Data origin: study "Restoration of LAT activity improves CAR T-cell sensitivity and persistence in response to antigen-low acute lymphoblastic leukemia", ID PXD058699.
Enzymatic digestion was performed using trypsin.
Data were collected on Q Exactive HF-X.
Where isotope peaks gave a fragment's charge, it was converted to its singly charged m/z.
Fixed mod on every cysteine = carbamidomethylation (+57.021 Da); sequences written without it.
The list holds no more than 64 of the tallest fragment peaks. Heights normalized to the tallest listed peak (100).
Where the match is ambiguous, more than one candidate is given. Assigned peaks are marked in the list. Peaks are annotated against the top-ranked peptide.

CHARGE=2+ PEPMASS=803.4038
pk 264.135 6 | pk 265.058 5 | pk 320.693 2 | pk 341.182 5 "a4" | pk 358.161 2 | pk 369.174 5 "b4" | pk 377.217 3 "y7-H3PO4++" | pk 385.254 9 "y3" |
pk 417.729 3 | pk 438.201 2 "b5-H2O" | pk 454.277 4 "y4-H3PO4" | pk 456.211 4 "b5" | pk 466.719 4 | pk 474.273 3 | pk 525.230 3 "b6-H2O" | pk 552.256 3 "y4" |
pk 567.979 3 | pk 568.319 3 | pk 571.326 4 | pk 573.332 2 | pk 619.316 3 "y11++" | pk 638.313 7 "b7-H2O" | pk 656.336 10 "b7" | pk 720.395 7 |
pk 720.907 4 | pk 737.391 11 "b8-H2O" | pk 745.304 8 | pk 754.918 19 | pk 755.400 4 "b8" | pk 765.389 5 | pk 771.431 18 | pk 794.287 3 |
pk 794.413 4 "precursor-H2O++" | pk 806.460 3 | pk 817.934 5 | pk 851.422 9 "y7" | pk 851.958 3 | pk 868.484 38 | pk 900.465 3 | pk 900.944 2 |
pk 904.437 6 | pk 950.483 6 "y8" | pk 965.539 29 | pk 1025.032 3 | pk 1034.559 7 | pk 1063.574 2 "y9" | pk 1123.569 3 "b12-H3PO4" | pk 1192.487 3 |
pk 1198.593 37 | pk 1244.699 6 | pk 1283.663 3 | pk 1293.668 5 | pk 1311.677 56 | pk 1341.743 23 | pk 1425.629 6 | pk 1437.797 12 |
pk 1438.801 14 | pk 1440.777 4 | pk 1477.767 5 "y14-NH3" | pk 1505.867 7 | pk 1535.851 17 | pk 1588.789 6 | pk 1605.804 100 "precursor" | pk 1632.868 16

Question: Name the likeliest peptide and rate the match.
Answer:
1. (-17.03)-QSGLSSLVNGKS(+79.97)PIR, firm, 99%

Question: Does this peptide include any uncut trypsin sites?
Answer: 1, on the C-terminal side of K11.

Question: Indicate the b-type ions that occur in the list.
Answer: b4, b5, b7 and b8.